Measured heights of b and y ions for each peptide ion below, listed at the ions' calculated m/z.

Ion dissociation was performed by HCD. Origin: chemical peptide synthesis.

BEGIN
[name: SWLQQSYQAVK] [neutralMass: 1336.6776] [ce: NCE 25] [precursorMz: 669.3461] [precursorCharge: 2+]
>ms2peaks
274.119 [100] "b2";
1064.573 [46] "y9";
951.489 [45] "y8";
823.431 [39] "y7";
695.372 [26] "y6";
387.203 [21] "b3";
532.790 [21] "y9++";
147.113 [15] "y1";
317.218 [10] "y3";
608.340 [8] "y5";
515.261 [7] "b4";
246.181 [6] "y2";
445.277 [6] "y4";
476.248 [6] "y8++";
643.320 [5] "b5";
625.830 [4] "y10++";
730.352 [2] "b6";
1092.511 [2] "b9";
1191.579 [2] "b10"
END

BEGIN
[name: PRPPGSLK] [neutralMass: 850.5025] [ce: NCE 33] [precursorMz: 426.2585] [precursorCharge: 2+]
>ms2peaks
592.320 [100] "b6";
147.113 [88] "y1";
254.161 [84] "b2";
598.356 [65] "y6";
705.404 [47] "b7";
505.288 [23] "b5";
260.197 [16] "y2";
296.664 [16] "b6++";
501.303 [16] "y5";
754.457 [10] "y7";
347.229 [8] "y3";
253.148 [6] "b5++";
404.250 [4] "y4";
353.206 [3] "b7++";
377.732 [3] "y7++";
351.214 [2] "b3"
END

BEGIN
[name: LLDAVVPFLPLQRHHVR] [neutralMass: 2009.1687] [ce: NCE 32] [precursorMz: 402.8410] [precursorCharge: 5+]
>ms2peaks
521.805 [100] "y8++";
651.881 [56] "y10++";
578.346 [50] "y9++";
342.202 [28] "b3";
175.119 [20] "y1";
413.239 [20] "b4";
348.205 [10] "y8+++";
467.274 [10] "y11+++";
512.308 [10] "b5";
227.175 [9] "b2";
548.305 [9] "y4";
473.278 [7] "y7++";
416.736 [6] "y6++";
411.246 [5] "y3";
206.127 [4] "y3++";
274.187 [4] "y2";
385.900 [2] "y9+++";
700.407 [2] "y11++";
352.707 [1] "y5++"
END

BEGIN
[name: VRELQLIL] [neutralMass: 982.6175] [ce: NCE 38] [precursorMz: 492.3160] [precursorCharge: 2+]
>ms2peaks
626.362 [100] "b5";
739.446 [70] "b6";
132.102 [26] "y1";
498.303 [21] "b4";
245.186 [9] "y2";
313.685 [8] "b5++";
852.530 [7] "b7";
385.219 [5] "b3";
256.177 [3] "b2"
END

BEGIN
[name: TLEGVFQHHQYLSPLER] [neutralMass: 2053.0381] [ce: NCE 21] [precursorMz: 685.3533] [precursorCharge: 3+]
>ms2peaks
920.460 [100] "y15++";
855.939 [51] "y14++";
215.139 [40] "b2";
777.894 [37] "y12++";
344.182 [10] "b3";
589.291 [9] "b10++";
670.823 [9] "b11++";
640.331 [8] "y10++";
704.360 [8] "y11++";
601.330 [7] "y5";
827.428 [7] "y13++";
714.414 [6] "y6";
727.365 [6] "b12++";
500.271 [5] "b5";
877.478 [5] "y7";
514.298 [4] "y4";
571.801 [4] "y9++";
912.457 [4] "b8";
175.119 [3] "y1";
401.203 [3] "b4";
770.881 [3] "b13++";
940.471 [3] "b16++";
503.272 [2] "y8++";
525.262 [2] "b9++";
1005.536 [2] "y8";
1049.516 [2] "b9";
647.340 [1] "b6";
775.398 [1] "b7"
END

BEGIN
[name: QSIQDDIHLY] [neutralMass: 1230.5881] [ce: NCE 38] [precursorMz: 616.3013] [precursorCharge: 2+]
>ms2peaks
432.224 [100] "y3";
216.098 [36] "b2";
295.165 [24] "y2";
329.182 [23] "b3";
545.308 [20] "y4";
182.081 [16] "y1";
775.362 [16] "y6";
660.335 [11] "y5";
903.421 [10] "y7";
687.294 [5] "b6";
1016.505 [5] "y8";
457.241 [3] "b4";
525.764 [3] "b9++";
1103.537 [3] "y9";
452.214 [2] "y7++";
469.222 [2] "b8++";
800.378 [1] "b7"
END

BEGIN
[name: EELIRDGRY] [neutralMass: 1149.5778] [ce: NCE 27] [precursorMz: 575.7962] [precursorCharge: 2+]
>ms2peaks
395.204 [100] "y3";
756.389 [88] "b6";
485.261 [56] "b4";
446.754 [47] "y7++";
511.275 [47] "y8++";
259.092 [19] "b2";
510.231 [16] "y4";
182.081 [9] "y1";
372.177 [9] "b3";
641.362 [6] "b5"
END

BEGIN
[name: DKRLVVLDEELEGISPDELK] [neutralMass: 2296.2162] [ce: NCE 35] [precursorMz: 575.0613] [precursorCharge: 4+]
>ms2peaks
688.351 [100] "y6";
599.327 [96] "b10++";
601.319 [90] "y5";
301.163 [49] "y5++";
344.679 [36] "y6++";
534.806 [32] "b9++";
858.457 [32] "y8";
655.869 [29] "b11++";
748.901 [28] "b13++";
470.285 [26] "b8++";
260.197 [25] "y2";
147.113 [21] "y1";
504.266 [16] "y4";
612.383 [13] "b5";
711.451 [13] "b6";
389.239 [12] "y3";
824.535 [10] "b7";
720.391 [9] "b12++";
1197.647 [9] "b10";
801.435 [8] "y7";
939.562 [8] "b8";
987.499 [8] "y9";
412.771 [7] "b7++";
356.229 [5] "b6++";
1068.605 [5] "b9";
513.314 [4] "b4";
566.309 [4] "b15+++";
244.129 [3] "b2";
400.230 [3] "b3";
805.443 [3] "b14++";
306.695 [2] "b5++";
401.221 [2] "y7++";
550.795 [2] "y10++";
494.253 [1] "y9++"
END

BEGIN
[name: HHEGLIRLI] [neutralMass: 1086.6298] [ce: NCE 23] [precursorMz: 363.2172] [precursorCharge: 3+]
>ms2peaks
514.371 [100] "y4";
401.287 [48] "y3";
461.189 [48] "b4";
275.125 [30] "b2";
231.098 [29] "b4++";
574.273 [21] "b5";
422.233 [17] "b7++";
627.455 [15] "y5";
478.775 [14] "b8++";
202.587 [11] "b3++";
684.477 [11] "y6";
257.689 [9] "y4++";
132.102 [6] "y1";
287.640 [6] "b5++";
314.231 [4] "y5++";
138.066 [3] "b2++";
245.186 [3] "y2";
404.168 [3] "b3";
475.793 [1] "y8++"
END

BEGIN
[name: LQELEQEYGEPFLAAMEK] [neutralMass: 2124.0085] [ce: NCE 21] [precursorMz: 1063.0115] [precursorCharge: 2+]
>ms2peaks
906.475 [100] "y8";
1092.539 [76] "y10";
1255.603 [70] "y11";
1219.548 [68] "b10";
870.420 [54] "b7";
1384.645 [51] "y12";
371.193 [43] "b3";
1033.484 [41] "b8";
549.270 [38] "y5";
242.150 [32] "b2";
478.233 [32] "y4";
1035.518 [32] "y9";
613.319 [27] "b5";
1006.469 [27] "y17++";
741.378 [24] "b6";
1754.831 [24] "y15";
407.196 [22] "y3";
484.277 [22] "b4";
1647.790 [22] "b14";
147.113 [19] "y1";
276.155 [16] "y2";
1512.704 [16] "y13"
END

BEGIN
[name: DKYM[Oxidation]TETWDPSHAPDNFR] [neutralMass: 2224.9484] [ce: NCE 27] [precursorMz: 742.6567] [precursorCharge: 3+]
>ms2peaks
520.749 [100] "y9++";
648.310 [58] "y5";
719.347 [33] "y6";
1186.472 [33] "b9";
991.921 [31] "y16++";
428.707 [22] "y7++";
836.871 [19] "y14++";
910.389 [19] "y15++";
244.129 [17] "b2";
1040.491 [17] "y9";
721.826 [14] "y12++";
789.830 [14] "b13++";
407.193 [11] "b3";
436.230 [11] "y3";
754.312 [11] "b12++";
578.263 [8] "y10++";
786.347 [8] "y13++";
856.406 [8] "y7";
472.223 [6] "y8++";
554.228 [6] "b4";
671.302 [6] "y11++";
784.318 [6] "b6";
1071.445 [6] "b8";
1370.557 [6] "b11";
175.119 [3] "y1";
885.366 [3] "b7";
895.870 [3] "b15++";
943.438 [3] "y8"
END

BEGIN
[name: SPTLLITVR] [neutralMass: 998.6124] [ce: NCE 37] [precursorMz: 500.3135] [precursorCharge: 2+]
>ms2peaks
601.403 [100] "y5";
488.319 [65] "y4";
815.535 [64] "y7";
714.487 [57] "y6";
185.092 [27] "b2";
375.235 [25] "y3";
175.119 [24] "y1";
286.140 [17] "b3";
825.508 [6] "b8";
274.187 [5] "y2";
399.224 [5] "b4";
456.797 [4] "y8++";
912.588 [3] "y8";
512.308 [2] "b5"
END